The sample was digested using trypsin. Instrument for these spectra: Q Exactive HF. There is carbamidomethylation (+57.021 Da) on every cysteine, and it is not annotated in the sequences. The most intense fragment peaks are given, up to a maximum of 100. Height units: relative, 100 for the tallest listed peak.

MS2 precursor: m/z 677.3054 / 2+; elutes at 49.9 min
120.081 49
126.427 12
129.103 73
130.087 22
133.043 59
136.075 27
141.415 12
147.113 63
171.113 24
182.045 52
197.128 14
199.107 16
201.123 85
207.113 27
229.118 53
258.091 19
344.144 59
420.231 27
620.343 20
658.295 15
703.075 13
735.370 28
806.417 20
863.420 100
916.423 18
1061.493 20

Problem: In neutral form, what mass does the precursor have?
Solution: Multiplying (m/z − 1.00728) by 2 gives a neutral mass of 1352.596 Da.

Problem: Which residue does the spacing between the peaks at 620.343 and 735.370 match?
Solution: The separation is 115.027, consistent with aspartate (D) at residue mass 115.027.

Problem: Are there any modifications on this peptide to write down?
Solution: Yes, this peptide carries oxidation on M4.

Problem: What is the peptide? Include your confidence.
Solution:
1. VEDM[Oxidation]GADSLCIK | 99%

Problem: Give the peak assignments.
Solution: [(147.113, "y(1)"), (420.231, "y(3)"), (620.343, "y(5)"), (735.370, "y(6)"), (229.118, "b(2)"), (344.144, "b(3)"), (129.103, "y(1)-H2O"), (130.087, "y(1)-NH3"), (1061.493, "y(10)-CH4SO"), (201.123, "a(2)"), (133.043, "immonium C(cam)")]

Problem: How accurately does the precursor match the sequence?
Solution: The error is +0.8 ppm, given a calculated m/z of 677.3049.

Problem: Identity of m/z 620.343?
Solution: Ion: y(5). m/z: 620.343. Corresponds to the last 5 residues (SLCIK), charge 1+.

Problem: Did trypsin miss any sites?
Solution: Missed cleavages: none.